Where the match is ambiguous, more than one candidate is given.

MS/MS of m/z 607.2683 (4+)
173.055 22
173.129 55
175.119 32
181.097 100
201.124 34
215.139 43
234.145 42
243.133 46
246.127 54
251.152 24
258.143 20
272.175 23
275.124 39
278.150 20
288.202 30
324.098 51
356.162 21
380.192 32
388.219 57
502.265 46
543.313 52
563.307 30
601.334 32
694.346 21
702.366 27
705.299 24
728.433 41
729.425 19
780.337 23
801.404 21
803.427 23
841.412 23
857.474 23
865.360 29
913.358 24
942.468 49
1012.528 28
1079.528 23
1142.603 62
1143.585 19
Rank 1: YC[Carbamidomethyl]IETSGIHSSGSMDTHSLESK
Assignment confidence: low
Alternatives: -
Precursor neutral mass: 2425.044 Da
Fragment assignments:
234.145 → y(2)
563.307 → y(5)
801.404 → y(7)
324.098 → b(2)

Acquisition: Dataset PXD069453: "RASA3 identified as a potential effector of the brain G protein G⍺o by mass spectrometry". Sampled organism(s): Mus musculus. Digested with trypsin. Instrument: Q Exactive Plus.